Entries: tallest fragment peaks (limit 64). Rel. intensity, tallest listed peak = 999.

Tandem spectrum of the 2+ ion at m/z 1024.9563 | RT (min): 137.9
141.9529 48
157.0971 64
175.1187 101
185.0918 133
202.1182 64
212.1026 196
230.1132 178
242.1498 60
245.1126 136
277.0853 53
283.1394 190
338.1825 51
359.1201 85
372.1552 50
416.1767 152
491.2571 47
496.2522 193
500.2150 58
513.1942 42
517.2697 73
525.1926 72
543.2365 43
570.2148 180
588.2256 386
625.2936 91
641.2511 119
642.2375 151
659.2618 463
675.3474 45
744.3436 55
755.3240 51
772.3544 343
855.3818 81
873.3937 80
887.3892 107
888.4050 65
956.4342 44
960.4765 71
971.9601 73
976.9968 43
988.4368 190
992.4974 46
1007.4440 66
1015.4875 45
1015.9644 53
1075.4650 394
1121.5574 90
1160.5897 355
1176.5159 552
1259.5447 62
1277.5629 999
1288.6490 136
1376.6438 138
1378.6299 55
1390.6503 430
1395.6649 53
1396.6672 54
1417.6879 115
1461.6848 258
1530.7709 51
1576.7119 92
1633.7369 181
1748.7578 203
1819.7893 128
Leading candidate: [Carbamidomethyl]-ATADGDALTTSTDFEGTYR (prob. 55%); else other (prob. 45%)
Fragment assignments: {"y10": 1176.5159, "b7": 659.2618, "y12": 1390.6503, "y9": 1075.4650, "b6": 588.2256, "y13": 1461.6848, "y16": 1748.7578, "b2-H2O": 212.1026, "y4": 496.2522, "y8": 988.4368, "b3-H2O": 283.1394, "y15": 1633.7369, "b6-H2O": 570.2148, "b2": 230.1132, "b4": 416.1767, "y17": 1819.7893, "b7-H2O": 641.2511, "y7": 887.3892, "y1": 175.1187, "y14": 1576.7119, "y5": 625.2936, "ADGD internal": 359.1201, "b9-H2O": 855.3818, "b9": 873.3937, "a2": 202.1182, "b13-H2O": 1259.5447, "y2": 338.1825, "b10-H2O": 956.4342}

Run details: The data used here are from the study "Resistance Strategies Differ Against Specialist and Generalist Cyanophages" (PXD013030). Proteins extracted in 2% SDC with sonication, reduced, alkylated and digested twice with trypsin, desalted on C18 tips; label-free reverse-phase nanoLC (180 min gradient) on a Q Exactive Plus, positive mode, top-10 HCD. Conditions of this sample: organism: Synechococcus; treatment: cyanophage infection. Enzyme used for proteolysis: trypsin. Frag. method: HCD.